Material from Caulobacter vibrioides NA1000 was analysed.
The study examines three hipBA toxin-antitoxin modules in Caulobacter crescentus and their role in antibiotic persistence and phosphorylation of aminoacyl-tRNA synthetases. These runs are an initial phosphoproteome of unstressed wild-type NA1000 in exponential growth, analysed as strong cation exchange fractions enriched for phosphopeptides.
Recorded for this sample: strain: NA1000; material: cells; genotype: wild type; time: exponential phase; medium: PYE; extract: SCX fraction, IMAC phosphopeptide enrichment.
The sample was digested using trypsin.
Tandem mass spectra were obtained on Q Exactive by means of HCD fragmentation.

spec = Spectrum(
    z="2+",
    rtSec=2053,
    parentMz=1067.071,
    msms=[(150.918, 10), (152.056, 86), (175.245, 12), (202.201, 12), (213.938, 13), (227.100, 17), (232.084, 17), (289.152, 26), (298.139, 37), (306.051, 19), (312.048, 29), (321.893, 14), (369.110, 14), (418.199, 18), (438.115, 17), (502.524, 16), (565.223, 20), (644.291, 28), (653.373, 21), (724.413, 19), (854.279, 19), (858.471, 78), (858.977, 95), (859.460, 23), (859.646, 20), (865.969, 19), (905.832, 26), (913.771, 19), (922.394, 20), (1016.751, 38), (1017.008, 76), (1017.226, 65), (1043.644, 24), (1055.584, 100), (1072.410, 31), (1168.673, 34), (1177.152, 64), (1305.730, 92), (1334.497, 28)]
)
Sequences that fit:
#1 [Formyl]-LFEPEAIHIATEGPIGLAAR | 25%
#2 something unlisted | 75%
Observed mass: 2132.127 Da
Fragment ions: 1055.584 is y11; 1168.673 is y12; 1305.730 is y13; 653.373 is y13++; 858.471 is y17++; 289.152 is b2; 418.199 is b3; 644.291 is b5; 298.139 is int. PEA; 858.977 is y17++ isotope